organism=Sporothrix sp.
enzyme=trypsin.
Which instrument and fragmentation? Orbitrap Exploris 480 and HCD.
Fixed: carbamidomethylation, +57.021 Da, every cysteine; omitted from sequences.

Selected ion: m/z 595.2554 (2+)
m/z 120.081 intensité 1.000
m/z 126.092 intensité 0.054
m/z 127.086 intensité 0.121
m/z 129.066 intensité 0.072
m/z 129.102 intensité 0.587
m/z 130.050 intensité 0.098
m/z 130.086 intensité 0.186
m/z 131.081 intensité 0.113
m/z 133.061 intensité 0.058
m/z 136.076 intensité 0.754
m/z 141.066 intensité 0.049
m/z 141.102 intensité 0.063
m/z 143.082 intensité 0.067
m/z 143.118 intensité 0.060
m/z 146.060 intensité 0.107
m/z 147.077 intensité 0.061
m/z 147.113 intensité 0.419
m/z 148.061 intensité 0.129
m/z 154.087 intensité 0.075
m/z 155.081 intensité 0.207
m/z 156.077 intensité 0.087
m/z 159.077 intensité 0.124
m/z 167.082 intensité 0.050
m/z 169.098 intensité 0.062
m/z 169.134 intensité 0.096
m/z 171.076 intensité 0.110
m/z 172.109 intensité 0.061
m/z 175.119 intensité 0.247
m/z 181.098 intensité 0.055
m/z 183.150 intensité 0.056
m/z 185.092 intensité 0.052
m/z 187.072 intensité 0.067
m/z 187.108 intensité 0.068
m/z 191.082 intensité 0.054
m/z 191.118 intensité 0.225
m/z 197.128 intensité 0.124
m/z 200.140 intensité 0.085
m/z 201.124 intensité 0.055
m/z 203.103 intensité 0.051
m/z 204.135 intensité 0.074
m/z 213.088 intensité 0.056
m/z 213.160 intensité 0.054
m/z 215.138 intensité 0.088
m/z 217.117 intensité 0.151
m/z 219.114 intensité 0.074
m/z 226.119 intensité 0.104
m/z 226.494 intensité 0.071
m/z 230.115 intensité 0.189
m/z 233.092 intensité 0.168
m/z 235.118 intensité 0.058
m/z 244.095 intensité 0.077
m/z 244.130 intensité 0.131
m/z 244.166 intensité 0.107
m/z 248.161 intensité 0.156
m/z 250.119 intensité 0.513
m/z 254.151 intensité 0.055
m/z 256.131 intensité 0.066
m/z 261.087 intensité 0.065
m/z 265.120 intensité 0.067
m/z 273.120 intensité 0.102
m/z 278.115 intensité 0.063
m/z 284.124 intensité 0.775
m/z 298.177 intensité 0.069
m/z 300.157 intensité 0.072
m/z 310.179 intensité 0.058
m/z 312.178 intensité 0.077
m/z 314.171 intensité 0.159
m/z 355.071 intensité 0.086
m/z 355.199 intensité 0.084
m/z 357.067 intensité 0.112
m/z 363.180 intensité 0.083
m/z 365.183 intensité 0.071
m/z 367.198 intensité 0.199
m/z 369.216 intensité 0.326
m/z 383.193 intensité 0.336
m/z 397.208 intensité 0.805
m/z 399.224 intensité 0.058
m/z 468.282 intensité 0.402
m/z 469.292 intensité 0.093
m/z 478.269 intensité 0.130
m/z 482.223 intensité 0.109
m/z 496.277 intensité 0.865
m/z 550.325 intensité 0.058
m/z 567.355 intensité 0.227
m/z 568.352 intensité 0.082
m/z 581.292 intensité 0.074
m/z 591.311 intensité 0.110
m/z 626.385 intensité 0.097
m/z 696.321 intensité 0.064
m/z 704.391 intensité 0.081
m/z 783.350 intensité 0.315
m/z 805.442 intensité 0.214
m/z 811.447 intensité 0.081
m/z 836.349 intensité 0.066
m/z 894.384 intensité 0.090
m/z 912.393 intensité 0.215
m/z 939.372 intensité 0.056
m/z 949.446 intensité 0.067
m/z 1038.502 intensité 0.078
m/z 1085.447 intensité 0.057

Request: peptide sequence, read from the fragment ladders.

The precursor's neutral mass is 1188.496 Da, given m/z 595.2554 and charge 2+.

y series, C-terminal end first, starting from the mass of water plus a proton (19.018):
y1 147.113: +128.095 = K
y2 310.179: +163.066 = Y
y3 367.198: +57.019 = G
y4 482.223: +115.025 = D
y5 581.292: +99.069 = V
y6 696.321: +115.029 = D
y7 783.350: +87.029 = S
y8 912.393: +129.043 = E
Going from the last y ion to the whole peptide (MH+): 277.11 = a mass that would fit N + Y

These steps get as far as (277.11 Da)ESDVDGYK, leaving the gaps open.

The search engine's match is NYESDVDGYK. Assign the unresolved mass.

- NY: calculated 277.106, observed 277.11
The peptide's calculated mass is 1188.493 Da.

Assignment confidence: very strong, 99%
Fragment assignments: y1-18 at 129.102 | y1-17 at 130.086 | immonium Y at 136.076 | y1 at 147.113 | a2 at 250.119 | b2-17 at 261.087 | b2 at 278.115 | y2 at 310.179 | y3 at 367.198 | y4 at 482.223 | y5 at 581.292 | y6 at 696.321 | y7 at 783.350 | y8-18 at 894.384 | y8 at 912.393